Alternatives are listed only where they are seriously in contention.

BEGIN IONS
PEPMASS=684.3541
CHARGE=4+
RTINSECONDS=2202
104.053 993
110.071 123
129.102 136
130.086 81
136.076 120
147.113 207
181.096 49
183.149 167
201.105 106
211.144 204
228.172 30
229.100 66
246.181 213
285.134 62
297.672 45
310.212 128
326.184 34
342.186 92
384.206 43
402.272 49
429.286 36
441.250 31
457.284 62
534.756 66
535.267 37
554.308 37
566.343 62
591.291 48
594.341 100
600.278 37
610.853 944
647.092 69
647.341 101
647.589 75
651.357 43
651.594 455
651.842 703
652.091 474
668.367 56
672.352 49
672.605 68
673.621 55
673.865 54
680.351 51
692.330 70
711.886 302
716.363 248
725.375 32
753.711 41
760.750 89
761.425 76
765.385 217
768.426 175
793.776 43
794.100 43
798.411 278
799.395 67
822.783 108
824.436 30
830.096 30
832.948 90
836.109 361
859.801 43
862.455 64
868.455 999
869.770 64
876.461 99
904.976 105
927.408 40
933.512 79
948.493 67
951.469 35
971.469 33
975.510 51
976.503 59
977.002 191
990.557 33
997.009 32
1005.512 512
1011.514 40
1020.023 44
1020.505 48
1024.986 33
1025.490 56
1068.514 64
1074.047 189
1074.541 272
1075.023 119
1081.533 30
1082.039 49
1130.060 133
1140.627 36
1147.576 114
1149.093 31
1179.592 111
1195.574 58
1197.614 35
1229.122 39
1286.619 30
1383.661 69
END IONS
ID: MPLVFHGGSGSELSDIREAVSYGVVK
Estimated confidence: confident
PTMs: none
Chemical formula: C121H192N32O38S
Monoisotopic mass: 2733.3796 Da
Mass error: +2.8 ppm
Observed mass: 2733.387 Da
Residues whose order the peaks leave open: R17-Y22
Peak assignments:
104.053: M immonium
110.071: H immonium
129.102: y1-H2O
130.086: y1-NH3
136.076: Y immonium
147.113: y1
183.149: PL-CO internal
201.105: a2
211.144: PL internal
228.172: y2-H2O
229.100: b2
246.181: y2
285.134: FH internal
310.212: PLV internal
342.186: b3
384.206: VFH internal
402.272: y4
441.250: b4
457.284: PLVF internal
554.308: y10(2+)
594.341: PLVFH internal
600.278: b12(2+)
610.853: y11(2+)
651.594: y25(4+)
651.842: y25(4+) isotope
652.091: y25(4+) 2nd isotope
668.367: y12(2+)
711.886: y13(2+)
716.363: y21(3+)
725.375: b6
765.385: y22(3+)
768.426: y14(2+)
798.411: y23(3+)
824.436: y15-NH3(2+)
832.948: y15(2+)
836.109: y24(3+)
868.455: y25(3+)
876.461: y16(2+)
904.976: y17(2+)
933.512: y9-H2O
948.493: y18(2+)
977.002: y19(2+)
997.009: y20-NH3(2+)
1005.512: y20(2+)
1074.047: y21(2+)
1074.541: y21(2+) isotope
1147.576: y22(2+)
1195.574: b23(2+)

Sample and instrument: The origin of the sample is Akkermansia muciniphila ATCC BAA-835. Sample details: strain: MucT (ATCC BAA-835); material: cells; medium: basal medium; treatment: vehicle control; time: 12 h. The protease used was trypsin. Precursors were fragmented using HCD; instrument: Orbitrap Exploris 480.